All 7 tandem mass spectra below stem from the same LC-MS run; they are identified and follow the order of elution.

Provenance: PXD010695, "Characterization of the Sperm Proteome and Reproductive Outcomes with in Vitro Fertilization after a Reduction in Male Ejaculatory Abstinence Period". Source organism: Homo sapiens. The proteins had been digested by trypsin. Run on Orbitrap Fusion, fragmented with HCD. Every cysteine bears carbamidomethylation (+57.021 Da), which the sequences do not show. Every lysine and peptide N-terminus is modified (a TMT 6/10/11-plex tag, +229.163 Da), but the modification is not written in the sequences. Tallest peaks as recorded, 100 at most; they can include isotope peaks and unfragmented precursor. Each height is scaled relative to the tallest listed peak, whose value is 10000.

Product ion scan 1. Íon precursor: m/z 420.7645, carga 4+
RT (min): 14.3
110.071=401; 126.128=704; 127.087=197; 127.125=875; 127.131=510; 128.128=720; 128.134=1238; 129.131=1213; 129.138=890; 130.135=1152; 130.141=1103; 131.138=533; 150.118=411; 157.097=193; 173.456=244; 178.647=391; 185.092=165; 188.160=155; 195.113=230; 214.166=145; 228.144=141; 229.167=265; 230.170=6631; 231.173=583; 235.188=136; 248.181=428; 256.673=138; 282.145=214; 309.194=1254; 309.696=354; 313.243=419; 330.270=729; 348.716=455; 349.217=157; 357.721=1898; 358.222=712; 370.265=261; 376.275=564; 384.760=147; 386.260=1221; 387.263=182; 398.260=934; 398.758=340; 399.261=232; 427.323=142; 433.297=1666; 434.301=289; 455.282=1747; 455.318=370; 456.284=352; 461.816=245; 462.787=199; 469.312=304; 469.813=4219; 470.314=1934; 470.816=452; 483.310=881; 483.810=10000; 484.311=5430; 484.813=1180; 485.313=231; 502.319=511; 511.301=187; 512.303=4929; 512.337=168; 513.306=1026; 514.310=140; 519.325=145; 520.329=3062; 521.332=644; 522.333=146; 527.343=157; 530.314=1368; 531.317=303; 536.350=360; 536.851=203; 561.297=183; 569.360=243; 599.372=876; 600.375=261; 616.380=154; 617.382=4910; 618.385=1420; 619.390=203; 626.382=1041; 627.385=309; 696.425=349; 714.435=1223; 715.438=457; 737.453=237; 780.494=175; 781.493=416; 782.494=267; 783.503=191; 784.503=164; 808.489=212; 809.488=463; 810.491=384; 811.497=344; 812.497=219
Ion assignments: 126.128 = tag reporter, 127.125 = tag reporter, 127.131 = tag reporter, 128.128 = tag reporter, 128.134 = tag reporter, 129.131 = tag reporter, 129.138 = tag reporter, 130.135 = tag reporter, 130.141 = tag reporter, 131.138 = tag reporter, 157.097 = PS-CO internal, 185.092 = PS internal, 195.113 = PP internal, 230.170 = tag ion, 231.173 = tag ion iso1, 282.145 = PPS internal, 309.194 = y(4)++, 309.696 = y(4)++ iso1, 348.716 = y(5)-H2O++, 349.217 = y(5)-H2O++ iso1, 357.721 = y(5)++, 358.222 = y(5)++ iso1, 370.265 = a(2), 376.275 = y(1), 398.260 = b(2), 399.261 = b(2) iso1, 427.323 = PK-CO internal, 433.297 = y(2), 434.301 = y(2) iso1, 455.282 = b(3), 455.318 = PK internal, 456.284 = b(3) iso1, 483.810 = b(6)++, 484.311 = a(4), 485.313 = a(4) iso1, 502.319 = y(3)-H2O, 512.303 = b(4), 512.337 = GPK internal, 513.306 = b(4) iso1, 514.310 = b(4) iso2, 520.329 = y(3), 521.332 = y(3) iso1, 522.333 = y(3) iso2, 527.343 = y(6)-H2O++, 536.350 = y(6)++, 536.851 = y(6)++ iso1, 569.360 = GGPK internal, 599.372 = y(4)-H2O, 600.375 = y(4)-H2O iso1, 617.382 = y(4), 618.385 = y(4) iso1, 619.390 = y(4) iso2, 696.425 = y(5)-H2O, 714.435 = y(5), 715.438 = y(5) iso1
Match: PAGGPKPPSGK [99%]
Molecular formula: C68[13C]12H133N16[15N]3O19; Monoisotopic mass: 1679.0339 Da; Backbone bonds with an ion: 9 of 10; Neutral mass: 1679.029 Da

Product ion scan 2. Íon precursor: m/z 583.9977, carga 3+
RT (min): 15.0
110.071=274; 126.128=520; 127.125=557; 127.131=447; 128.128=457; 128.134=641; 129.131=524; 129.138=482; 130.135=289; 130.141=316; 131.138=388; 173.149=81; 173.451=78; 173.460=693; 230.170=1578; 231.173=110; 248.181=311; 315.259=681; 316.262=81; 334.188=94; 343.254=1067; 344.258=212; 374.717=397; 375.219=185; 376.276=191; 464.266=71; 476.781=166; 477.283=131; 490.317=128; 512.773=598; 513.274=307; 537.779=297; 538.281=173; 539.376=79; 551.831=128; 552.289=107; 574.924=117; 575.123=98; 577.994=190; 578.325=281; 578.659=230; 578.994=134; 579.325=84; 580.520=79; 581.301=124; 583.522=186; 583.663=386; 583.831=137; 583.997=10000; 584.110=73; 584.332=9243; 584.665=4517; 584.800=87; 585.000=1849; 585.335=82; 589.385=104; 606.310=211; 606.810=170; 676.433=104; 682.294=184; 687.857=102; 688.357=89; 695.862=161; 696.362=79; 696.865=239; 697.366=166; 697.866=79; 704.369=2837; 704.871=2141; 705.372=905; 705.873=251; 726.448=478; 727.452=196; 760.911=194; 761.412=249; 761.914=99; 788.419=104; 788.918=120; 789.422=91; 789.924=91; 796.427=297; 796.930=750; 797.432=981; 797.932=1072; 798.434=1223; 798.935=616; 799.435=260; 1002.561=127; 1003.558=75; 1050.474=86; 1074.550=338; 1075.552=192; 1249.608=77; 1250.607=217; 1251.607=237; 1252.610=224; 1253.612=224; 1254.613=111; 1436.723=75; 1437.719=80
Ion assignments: 110.071 = immonium H, 126.128 = tag reporter, 127.125 = tag reporter, 127.131 = tag reporter, 128.128 = tag reporter, 128.134 = tag reporter, 129.131 = tag reporter, 129.138 = tag reporter, 130.135 = tag reporter, 130.141 = tag reporter, 131.138 = tag reporter, 230.170 = tag ion, 231.173 = tag ion iso1, 315.259 = a(1), 316.262 = a(1) iso1, 334.188 = PVH internal, 343.254 = b(1), 344.258 = b(1) iso1, 376.276 = y(1), 490.317 = y(2), 512.773 = b(7)++, 513.274 = b(7)++ iso1, 537.779 = y(7)++, 538.281 = y(7)++ iso1, 539.376 = b(3), 577.994 = precursor-H2O+++, 578.325 = precursor-NH3+++, 578.659 = precursor-NH3+++ iso1, 578.994 = precursor-NH3+++ iso2, 579.325 = precursor-NH3+++ iso3, 581.301 = b(8)++, 583.997 = precursor+++, 584.332 = precursor+++ iso1, 584.665 = precursor+++ iso2, 585.000 = precursor+++ iso3, 589.385 = y(3), 606.310 = y(8)++, 606.810 = y(8)++ iso1, 676.433 = b(4), 682.294 = PVHPND(na) internal, 687.857 = b(10)++, 688.357 = b(10)++ iso1, 695.862 = y(10)-NH3++, 696.362 = y(10)-NH3++ iso1, 704.369 = y(10)++, 704.871 = y(10)++ iso1, 705.372 = y(10)++ iso2, 705.873 = y(10)++ iso3, 726.448 = y(4), 727.452 = y(4) iso1, 1074.550 = y(7), 1075.552 = y(7) iso1
Match: IPVHPNDHVNK with a sodium ion in place of a proton (+21.982 Da) (unlocalised) [90%]
Neutral mass: 1748.971 Da

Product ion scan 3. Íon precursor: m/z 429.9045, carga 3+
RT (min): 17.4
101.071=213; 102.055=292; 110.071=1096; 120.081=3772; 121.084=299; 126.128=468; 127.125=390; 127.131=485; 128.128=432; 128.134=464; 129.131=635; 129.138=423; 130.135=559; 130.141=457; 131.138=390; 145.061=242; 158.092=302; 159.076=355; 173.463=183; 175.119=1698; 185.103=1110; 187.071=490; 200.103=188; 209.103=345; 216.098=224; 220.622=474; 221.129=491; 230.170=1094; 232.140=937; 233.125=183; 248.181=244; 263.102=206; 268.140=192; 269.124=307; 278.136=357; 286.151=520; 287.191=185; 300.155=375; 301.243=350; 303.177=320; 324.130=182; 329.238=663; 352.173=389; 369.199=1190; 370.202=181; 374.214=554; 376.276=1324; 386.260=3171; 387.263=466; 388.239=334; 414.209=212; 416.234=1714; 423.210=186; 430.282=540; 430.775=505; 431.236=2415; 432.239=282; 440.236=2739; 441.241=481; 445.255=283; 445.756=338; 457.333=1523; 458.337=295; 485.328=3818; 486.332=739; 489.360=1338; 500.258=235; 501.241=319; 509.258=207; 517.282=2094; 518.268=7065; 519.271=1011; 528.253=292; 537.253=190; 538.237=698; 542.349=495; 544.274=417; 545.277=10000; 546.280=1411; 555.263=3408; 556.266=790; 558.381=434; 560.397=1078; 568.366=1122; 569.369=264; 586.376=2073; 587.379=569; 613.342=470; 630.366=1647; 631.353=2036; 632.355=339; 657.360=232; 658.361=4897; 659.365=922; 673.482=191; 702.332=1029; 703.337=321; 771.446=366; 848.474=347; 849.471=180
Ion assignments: 110.071 = immonium H, 120.081 = immonium F, 121.084 = immonium F iso1, 126.128 = tag reporter, 127.125 = tag reporter, 127.131 = tag reporter, 128.128 = tag reporter, 128.134 = tag reporter, 129.131 = tag reporter, 129.138 = tag reporter, 130.135 = tag reporter, 130.141 = tag reporter, 131.138 = tag reporter, 158.092 = y(1)-NH3, 159.076 = N(deam)A-CO internal, 175.119 = y(1), 185.103 = y(3)++, 187.071 = N(deam)A internal, 209.103 = AH internal, 220.622 = y(4)++, 230.170 = tag ion, 232.140 = y(2), 263.102 = FN(deam) internal, 278.136 = y(5)++, 301.243 = a(1), 324.130 = N(deam)AH internal, 329.238 = b(1), 352.173 = y(3)-NH3, 369.199 = y(3), 370.202 = y(3) iso1, 386.260 = b(2), 387.263 = b(2) iso1, 423.210 = y(4)-NH3, 440.236 = y(4), 441.241 = y(4) iso1, 457.333 = a(3), 458.337 = a(3) iso1, 485.328 = b(3), 486.332 = b(3) iso1, 538.237 = y(5)-NH3, 555.263 = y(5), 556.266 = y(5) iso1, 558.381 = a(4), 568.366 = b(4)-H2O, 569.369 = b(4)-H2O iso1, 586.376 = b(4), 587.379 = b(4) iso1, 702.332 = y(6), 703.337 = y(6) iso1, 848.474 = b(6), 849.471 = b(6) iso1
Match: VGVTFN(deam)AHGR [99%]
Molecular formula: C54[13C]4H91N16[15N]O16; Monoisotopic mass: 1286.6934 Da; Backbone bonds with an ion: 9 of 9; Neutral mass: 1286.692 Da

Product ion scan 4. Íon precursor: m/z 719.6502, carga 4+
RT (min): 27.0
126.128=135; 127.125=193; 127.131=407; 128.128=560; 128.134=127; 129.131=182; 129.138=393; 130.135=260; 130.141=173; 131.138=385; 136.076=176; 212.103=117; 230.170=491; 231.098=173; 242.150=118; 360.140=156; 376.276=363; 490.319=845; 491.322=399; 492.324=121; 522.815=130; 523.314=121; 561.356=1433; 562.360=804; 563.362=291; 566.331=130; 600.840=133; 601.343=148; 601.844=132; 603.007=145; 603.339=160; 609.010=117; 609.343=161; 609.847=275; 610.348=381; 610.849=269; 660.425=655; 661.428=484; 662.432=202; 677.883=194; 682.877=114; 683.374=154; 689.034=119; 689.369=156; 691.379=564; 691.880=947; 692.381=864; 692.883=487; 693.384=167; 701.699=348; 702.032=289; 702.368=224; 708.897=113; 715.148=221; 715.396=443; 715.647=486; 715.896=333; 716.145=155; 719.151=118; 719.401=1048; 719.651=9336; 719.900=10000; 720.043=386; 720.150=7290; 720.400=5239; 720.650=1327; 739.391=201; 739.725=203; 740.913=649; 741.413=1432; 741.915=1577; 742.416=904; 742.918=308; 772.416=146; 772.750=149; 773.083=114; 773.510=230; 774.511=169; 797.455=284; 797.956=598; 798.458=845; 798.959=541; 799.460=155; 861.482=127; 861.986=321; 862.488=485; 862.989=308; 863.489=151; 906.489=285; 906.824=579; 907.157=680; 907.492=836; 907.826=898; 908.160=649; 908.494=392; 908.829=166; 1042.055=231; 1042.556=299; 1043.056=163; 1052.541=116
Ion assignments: 126.128 = tag reporter, 127.125 = tag reporter, 127.131 = tag reporter, 128.128 = tag reporter, 128.134 = tag reporter, 129.131 = tag reporter, 129.138 = tag reporter, 130.135 = tag reporter, 130.141 = tag reporter, 131.138 = tag reporter, 136.076 = immonium Y, 230.170 = tag ion, 376.276 = y(1), 490.319 = y(2), 491.322 = y(2) iso1, 492.324 = y(2) iso2, 522.815 = b(6)++, 523.314 = b(6)++ iso1, 561.356 = y(3), 562.360 = y(3) iso1, 563.362 = y(3) iso2, 566.331 = b(7)++, 600.840 = b(8)-H2O++, 601.343 = b(8)-H2O++ iso1, 601.844 = b(8)-H2O++ iso2, 609.847 = b(8)++, 610.348 = b(8)++ iso1, 610.849 = b(8)++ iso2, 660.425 = y(4), 661.428 = y(4) iso1, 662.432 = y(4) iso2, 691.379 = b(9)++, 691.880 = b(9)++ iso1, 692.381 = b(9)++ iso2, 692.883 = b(9)++ iso3, 715.148 = precursor-H2O++++, 715.396 = precursor-NH3++++, 715.647 = precursor-NH3++++ iso1, 715.896 = precursor-NH3++++ iso2, 716.145 = precursor-NH3++++ iso3, 719.651 = precursor++++, 719.900 = precursor++++ iso1, 720.150 = precursor++++ iso2, 720.400 = precursor++++ iso3, 740.913 = b(10)++, 773.510 = y(5), 774.511 = y(5) iso1, 797.455 = b(11)++, 861.482 = b(12)++
Match: KQGGSQSSYVLQTEELVANK with a sodium ion in place of a proton (+21.982 Da) (unlocalised) [90%]
Neutral mass: 2874.572 Da

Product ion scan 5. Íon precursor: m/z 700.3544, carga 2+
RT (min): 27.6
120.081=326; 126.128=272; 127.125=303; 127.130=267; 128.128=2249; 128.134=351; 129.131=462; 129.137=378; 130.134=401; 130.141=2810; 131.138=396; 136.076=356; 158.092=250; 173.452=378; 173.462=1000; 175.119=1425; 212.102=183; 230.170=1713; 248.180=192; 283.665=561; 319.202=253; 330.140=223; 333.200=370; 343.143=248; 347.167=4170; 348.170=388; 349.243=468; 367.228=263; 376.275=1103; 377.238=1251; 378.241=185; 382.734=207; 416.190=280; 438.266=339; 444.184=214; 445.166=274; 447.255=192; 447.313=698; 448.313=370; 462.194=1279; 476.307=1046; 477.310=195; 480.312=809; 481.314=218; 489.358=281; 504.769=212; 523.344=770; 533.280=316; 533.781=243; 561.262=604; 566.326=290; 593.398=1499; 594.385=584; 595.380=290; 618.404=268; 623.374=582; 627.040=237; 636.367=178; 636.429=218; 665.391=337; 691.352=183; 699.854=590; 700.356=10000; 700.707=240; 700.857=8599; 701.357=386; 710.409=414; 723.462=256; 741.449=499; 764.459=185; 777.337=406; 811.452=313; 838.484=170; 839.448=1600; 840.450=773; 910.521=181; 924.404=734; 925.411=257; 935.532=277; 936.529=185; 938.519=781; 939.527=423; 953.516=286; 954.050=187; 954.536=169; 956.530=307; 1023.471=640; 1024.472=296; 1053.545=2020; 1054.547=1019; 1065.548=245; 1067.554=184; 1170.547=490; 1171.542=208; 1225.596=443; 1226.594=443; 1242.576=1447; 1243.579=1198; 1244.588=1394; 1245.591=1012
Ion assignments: 120.081 = immonium F, 126.128 = tag reporter, 127.125 = tag reporter, 127.130 = tag reporter, 128.128 = tag reporter, 128.134 = tag reporter, 129.131 = tag reporter, 129.137 = tag reporter, 130.134 = tag reporter, 130.141 = tag reporter, 131.138 = tag reporter, 158.092 = y(1)-NH3, 175.119 = y(1), 230.170 = tag ion, 330.140 = y(3)-NH3, 347.167 = y(3), 348.170 = y(3) iso1, 349.243 = a(1), 377.238 = b(1), 378.241 = b(1) iso1, 444.184 = y(4)-H2O, 445.166 = y(4)-NH3, 462.194 = y(4), 476.307 = b(2), 477.310 = b(2) iso1, 561.262 = y(5), 595.380 = a(3), 623.374 = b(3), 691.352 = precursor-H2O++, 700.356 = precursor++, 700.857 = precursor++ iso1, 701.357 = precursor++ iso2, 710.409 = b(4), 777.337 = y(7), 811.452 = a(5), 839.448 = b(5), 840.450 = b(5) iso1, 910.521 = a(6), 924.404 = y(8), 925.411 = y(8) iso1, 938.519 = b(6), 939.527 = b(6) iso1, 1023.471 = y(9), 1024.472 = y(9) iso1, 1053.545 = b(7), 1054.547 = b(7) iso1, 1225.596 = b(9), 1226.594 = b(9) iso1
Match: FVFSEVN(deam)GDR [99%]
Molecular formula: C60[13C]4H95N14[15N]O20; Monoisotopic mass: 1398.6982 Da; Backbone bonds with an ion: 8 of 9; Neutral mass: 1398.694 Da

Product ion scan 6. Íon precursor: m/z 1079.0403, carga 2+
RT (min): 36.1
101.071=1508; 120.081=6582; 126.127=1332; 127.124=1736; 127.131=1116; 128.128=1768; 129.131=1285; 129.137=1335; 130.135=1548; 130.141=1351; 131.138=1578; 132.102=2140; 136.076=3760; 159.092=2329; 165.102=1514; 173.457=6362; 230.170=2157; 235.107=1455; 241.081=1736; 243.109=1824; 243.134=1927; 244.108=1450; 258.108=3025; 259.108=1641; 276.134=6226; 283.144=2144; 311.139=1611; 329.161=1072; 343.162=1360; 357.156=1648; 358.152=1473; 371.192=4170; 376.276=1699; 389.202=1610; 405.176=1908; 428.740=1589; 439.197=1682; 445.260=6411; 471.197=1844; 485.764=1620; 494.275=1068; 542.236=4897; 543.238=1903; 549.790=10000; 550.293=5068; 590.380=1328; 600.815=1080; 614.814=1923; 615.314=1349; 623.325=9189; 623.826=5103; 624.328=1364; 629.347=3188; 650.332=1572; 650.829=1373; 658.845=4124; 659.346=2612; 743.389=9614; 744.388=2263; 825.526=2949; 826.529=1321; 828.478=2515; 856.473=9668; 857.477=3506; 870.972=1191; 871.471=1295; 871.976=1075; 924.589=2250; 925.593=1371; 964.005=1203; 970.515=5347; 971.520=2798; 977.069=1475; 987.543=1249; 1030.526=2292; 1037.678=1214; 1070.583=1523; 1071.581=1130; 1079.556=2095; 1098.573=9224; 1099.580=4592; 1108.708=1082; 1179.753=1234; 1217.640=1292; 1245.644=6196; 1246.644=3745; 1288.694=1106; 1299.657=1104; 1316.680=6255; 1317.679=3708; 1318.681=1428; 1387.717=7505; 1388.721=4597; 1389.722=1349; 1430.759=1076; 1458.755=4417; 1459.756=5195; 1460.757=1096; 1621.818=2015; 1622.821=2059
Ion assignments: 101.071 = immonium Q, 120.081 = immonium F, 126.127 = tag reporter, 127.124 = tag reporter, 127.131 = tag reporter, 128.128 = tag reporter, 129.131 = tag reporter, 129.137 = tag reporter, 130.135 = tag reporter, 130.141 = tag reporter, 131.138 = tag reporter, 132.102 = y(1), 136.076 = immonium Y, 230.170 = tag ion, 235.107 = AY internal, 243.109 = NQ internal, 243.134 = y(2)-H2O, 258.108 = QE internal, 276.134 = QF internal, 283.144 = YF-CO internal, 311.139 = YF internal, 371.192 = y(3)-H2O, 389.202 = y(3), 405.176 = FQE internal, 439.197 = YFQ internal, 445.260 = b(2), 629.347 = b(4), 743.389 = b(5), 744.388 = b(5) iso1, 828.478 = a(6), 856.473 = b(6), 857.477 = b(6) iso1, 970.515 = b(7), 971.520 = b(7) iso1, 1070.583 = a(8), 1071.581 = a(8) iso1, 1098.573 = b(8), 1099.580 = b(8) iso1, 1217.640 = a(9), 1245.644 = b(9), 1246.644 = b(9) iso1, 1288.694 = a(10), 1299.657 = b(10)-NH3, 1316.680 = b(10), 1317.679 = b(10) iso1, 1318.681 = b(10) iso2, 1387.717 = b(11), 1388.721 = b(11) iso1, 1389.722 = b(11) iso2, 1430.759 = a(12), 1458.755 = b(12), 1459.756 = b(12) iso1, 1460.757 = b(12) iso2, 1621.818 = b(13), 1622.821 = b(13) iso1
Match: TNPSNINQFAAAYFQEL [99%]
Molecular formula: C95[13C]4H146N23[15N]O30; Monoisotopic mass: 2156.0741 Da; Backbone bonds with an ion: 13 of 16; Neutral mass: 2156.066 Da; Specificity: one end was not made by the enzyme

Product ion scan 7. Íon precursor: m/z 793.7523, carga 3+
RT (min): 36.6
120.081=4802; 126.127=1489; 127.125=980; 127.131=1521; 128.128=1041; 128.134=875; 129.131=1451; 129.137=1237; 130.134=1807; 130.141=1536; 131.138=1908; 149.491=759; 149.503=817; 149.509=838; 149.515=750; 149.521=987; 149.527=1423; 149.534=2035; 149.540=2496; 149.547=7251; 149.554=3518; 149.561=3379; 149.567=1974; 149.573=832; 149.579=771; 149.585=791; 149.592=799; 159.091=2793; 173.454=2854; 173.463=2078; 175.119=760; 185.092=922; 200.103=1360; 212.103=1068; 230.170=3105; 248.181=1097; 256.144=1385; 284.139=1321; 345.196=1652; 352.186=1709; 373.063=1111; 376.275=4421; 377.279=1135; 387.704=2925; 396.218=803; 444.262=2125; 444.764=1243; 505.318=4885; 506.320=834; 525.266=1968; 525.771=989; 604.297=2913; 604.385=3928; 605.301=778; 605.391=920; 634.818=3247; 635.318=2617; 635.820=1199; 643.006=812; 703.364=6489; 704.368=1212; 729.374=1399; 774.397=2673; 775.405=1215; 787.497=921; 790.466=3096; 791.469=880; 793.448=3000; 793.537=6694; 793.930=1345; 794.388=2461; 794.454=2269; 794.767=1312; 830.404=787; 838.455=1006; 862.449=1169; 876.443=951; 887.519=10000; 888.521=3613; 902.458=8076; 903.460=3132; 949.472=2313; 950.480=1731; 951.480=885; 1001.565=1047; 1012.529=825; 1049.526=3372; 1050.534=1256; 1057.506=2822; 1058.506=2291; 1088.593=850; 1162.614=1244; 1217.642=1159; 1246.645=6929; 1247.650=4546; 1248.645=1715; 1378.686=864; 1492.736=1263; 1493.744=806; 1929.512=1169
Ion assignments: 120.081 = immonium F, 126.127 = tag reporter, 127.125 = tag reporter, 127.131 = tag reporter, 128.128 = tag reporter, 128.134 = tag reporter, 129.131 = tag reporter, 129.137 = tag reporter, 130.134 = tag reporter, 130.141 = tag reporter, 131.138 = tag reporter, 159.091 = immonium W, 200.103 = AQ internal, 212.103 = NP internal, 230.170 = tag ion, 256.144 = PW-CO internal, 284.139 = PW internal, 345.196 = b(1), 376.275 = y(1), 377.279 = y(1) iso1, 444.262 = y(5)++, 444.764 = y(5)++ iso1, 505.318 = y(2), 506.320 = y(2) iso1, 604.297 = b(4), 604.385 = y(3), 605.301 = b(4) iso1, 605.391 = y(3) iso1, 703.364 = b(5), 704.368 = b(5) iso1, 774.397 = b(6), 775.405 = b(6) iso1, 790.466 = y(4), 791.469 = y(4) iso1, 887.519 = y(5), 888.521 = y(5) iso1, 902.458 = b(7), 903.460 = b(7) iso1, 1001.565 = y(6), 1049.526 = b(8), 1050.534 = b(8) iso1, 1088.593 = y(7), 1162.614 = b(9), 1217.642 = y(8), 1378.686 = b(11), 1492.736 = b(12), 1493.744 = b(12) iso1
Match: N(deam)GMAVAQFLESNPWVEK [99%]
Molecular formula: C102[13C]8H169N23[15N]2O31S; Monoisotopic mass: 2378.2346 Da; Backbone bonds with an ion: 14 of 16; Neutral mass: 2378.235 Da